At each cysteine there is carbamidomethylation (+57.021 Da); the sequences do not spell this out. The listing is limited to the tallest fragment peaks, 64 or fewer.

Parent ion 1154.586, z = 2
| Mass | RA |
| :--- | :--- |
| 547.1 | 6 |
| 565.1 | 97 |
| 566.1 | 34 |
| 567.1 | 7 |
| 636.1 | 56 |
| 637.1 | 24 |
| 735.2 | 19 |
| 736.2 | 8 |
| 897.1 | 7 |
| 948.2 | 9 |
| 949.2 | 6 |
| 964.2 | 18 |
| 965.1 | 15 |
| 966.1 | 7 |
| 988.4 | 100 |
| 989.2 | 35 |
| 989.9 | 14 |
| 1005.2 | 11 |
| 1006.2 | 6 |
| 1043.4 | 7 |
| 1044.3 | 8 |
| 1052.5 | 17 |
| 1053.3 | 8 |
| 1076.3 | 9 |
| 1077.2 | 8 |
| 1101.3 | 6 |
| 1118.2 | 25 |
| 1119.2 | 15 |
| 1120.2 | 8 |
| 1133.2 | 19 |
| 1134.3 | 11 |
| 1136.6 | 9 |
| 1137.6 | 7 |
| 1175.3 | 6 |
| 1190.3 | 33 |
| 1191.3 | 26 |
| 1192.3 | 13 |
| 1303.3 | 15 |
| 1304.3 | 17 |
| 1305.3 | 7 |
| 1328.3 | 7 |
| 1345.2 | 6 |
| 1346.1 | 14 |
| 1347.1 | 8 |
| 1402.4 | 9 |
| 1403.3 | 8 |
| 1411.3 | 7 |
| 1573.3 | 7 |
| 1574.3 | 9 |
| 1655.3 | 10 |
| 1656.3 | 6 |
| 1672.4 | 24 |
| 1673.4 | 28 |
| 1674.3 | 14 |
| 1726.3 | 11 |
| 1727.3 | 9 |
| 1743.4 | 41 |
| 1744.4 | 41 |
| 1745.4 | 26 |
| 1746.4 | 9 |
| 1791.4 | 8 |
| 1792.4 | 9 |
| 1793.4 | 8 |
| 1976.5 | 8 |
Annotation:
- 565.1: y5
- 636.1: y6 +A
- 735.2: y7 +V
- 948.2: y9 +NV
- 1076.3: y11 +GA
- 1133.2: y12 +G
- 1190.3: y13 +G
- 1303.3: y14 +L
- 1402.4: y15 +V
- 988.4: y20^2+
- 1052.5: y21^2+ +Q
- 1005.2: b9
- 1118.2: b10 +L
- 1175.3: b11 +G
- 1573.3: b16
- 1672.4: b17 +V
- 1743.4: b18 +A
- 547.1: y5-H2O
- 1043.4: y21-H2O^2+
- 1101.3: b10-NH3
- 566.1: y5 iso1
- 637.1: y6 iso1
- 736.2: y7 iso1
- 949.2: y9 iso1
- 1006.2: b9 iso1
- 1119.2: b10 iso1
- 1134.3: y12 iso1
- 1191.3: y13 iso1
- 1403.3: y15 iso1
- 1673.4: b17 iso1
- 1744.4: b18 iso1
Shortlist:
#1 GFQPSPYEVLGGGANVVAPGYTK | 99%
PTMs: none
Theoretical neutral mass: 2307.1535 Da
Share of listed intensity explained: 67%
Bond coverage: 11 of 22
Measured neutral mass: 2307.157 Da
Residues whose order the peaks leave open: G1-F2, P4-E8, G13-A14, N15-V16, P19-K23

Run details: The digest was prepared with trypsin. Dissociation method: CID. Fragment masses are of low resolution, good to about 0.5 m/z.